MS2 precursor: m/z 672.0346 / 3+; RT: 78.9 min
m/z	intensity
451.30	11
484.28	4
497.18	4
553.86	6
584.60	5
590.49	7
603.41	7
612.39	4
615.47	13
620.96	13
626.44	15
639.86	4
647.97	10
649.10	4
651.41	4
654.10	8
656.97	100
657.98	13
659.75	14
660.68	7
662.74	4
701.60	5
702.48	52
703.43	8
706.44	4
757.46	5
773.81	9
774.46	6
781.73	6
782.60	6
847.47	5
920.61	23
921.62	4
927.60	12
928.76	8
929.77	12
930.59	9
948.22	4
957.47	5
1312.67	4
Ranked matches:
1. (tmtpro)-QGIVPPGLTEN(deam)ELWR, 0.55
Neutral mass: 2013.082 Da
Explained peaks: {"y_6": 847.47, "y_11": 1312.67, "y_11^2": 656.97, "b_4": 702.48, "b_9^2": 584.60, "b_14^2": 920.61, "y_11-H2O^2": 647.97, "b_4 13C": 703.43}

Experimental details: The sample derives from Homo sapiens. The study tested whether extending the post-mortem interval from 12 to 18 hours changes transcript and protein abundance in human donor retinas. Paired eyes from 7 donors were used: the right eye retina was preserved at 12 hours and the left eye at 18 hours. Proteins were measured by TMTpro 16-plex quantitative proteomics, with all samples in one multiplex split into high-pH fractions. Digestion: trypsin. Acquisition: CID on Orbitrap Eclipse. Fragment m/z values are accurate only to about 0.5.